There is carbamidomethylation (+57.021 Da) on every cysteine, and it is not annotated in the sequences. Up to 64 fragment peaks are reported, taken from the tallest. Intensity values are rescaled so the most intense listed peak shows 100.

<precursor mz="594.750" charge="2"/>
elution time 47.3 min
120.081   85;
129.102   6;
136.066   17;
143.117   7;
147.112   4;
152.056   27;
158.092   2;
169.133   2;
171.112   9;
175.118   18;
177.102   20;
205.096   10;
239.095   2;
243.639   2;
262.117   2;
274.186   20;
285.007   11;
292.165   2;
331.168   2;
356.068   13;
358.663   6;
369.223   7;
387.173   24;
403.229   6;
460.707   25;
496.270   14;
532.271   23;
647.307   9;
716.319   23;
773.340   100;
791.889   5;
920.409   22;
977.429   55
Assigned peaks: y1 (175.118), y2 (274.186), y3 (403.229), y4 (532.271), b2 (171.112), y1-NH3 (158.092), y6-H3PO4 (716.319), y6-H3PO4++ (358.663), y7-H3PO4 (773.340), y7-H3PO4++ (387.173), y8-H3PO4 (920.409), y8-H3PO4++ (460.707), y9-H3PO4 (977.429), a2 (143.117), internal-GF-CO (177.102), internal-GF (205.096), internal-GFG (262.117), Imm-F (120.081)
Top candidate: LGFGS[Phospho]DEEVR
Assignment confidence: 99%
Runners-up: nothing close
Mods: phosphorylation on S5; Backbone bonds with an ion: 5 of 9; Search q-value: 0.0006; Organism: Homo sapiens; Specificity: one end was not made by the enzyme

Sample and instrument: Taxon: Homo sapiens. Sample details: material: cancer cell line. Digest: trypsin. The experiment used Q Exactive Plus as its mass spectrometer.